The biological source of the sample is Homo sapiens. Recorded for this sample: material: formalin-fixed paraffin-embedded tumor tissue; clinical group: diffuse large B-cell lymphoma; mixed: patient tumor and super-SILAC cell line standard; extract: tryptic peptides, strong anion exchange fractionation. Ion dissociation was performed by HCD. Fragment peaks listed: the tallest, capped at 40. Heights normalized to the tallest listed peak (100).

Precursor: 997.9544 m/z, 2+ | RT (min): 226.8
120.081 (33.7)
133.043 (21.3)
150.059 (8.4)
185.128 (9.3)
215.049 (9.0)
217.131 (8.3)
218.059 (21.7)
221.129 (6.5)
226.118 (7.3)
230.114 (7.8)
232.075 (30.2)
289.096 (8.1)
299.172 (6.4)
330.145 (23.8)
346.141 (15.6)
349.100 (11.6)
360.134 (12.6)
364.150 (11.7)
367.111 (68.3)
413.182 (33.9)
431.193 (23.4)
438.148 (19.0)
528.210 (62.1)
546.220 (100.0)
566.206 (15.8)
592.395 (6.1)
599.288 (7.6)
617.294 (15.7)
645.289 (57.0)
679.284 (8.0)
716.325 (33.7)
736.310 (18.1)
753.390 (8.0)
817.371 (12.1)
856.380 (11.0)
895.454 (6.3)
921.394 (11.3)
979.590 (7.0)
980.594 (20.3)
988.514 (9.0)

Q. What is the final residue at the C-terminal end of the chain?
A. M = methionine.

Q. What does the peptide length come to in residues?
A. Number of residues: 21.

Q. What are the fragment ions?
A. 150.059 = y1, 367.111 = y3, 438.148 = y4, 566.206 = y6, 736.310 = y8, 921.394 = y10, 330.145 = b3, 431.193 = b4, 546.220 = b5, 645.289 = b6, 716.325 = b7, 817.371 = b8, 349.100 = y3-H2O, 413.182 = b4-H2O, 528.210 = b5-H2O, 856.380 = b9-H2O, 617.294 = a6, 218.059 = int. C(+57.02)G, 230.114 = int. ATG, 232.075 = int. AC(+57.02), 289.096 = int. AC(+57.02)G, 299.172 = int. LGQ, 346.141 = int. FTD-H2O, 360.134 = int. GAAC(+57.02), 364.150 = int. FTD, 120.081 = Imm-F, 133.043 = Imm-C(cam)

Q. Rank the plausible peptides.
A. (-17.03)-QAFTDVATGSLGQGLGAAC(+57.02)GM (prob. 0.99)

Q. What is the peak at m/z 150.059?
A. m/z 150.059 is y1: the last residue (M), charge 1+.

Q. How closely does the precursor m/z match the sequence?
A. The computed m/z is 997.9510; the error is therefore +3.4 ppm.

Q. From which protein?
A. Transketolase (TKT, P29401), residues 115 to 135.

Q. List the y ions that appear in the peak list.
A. y1, y3, y4, y6, y8 and y10.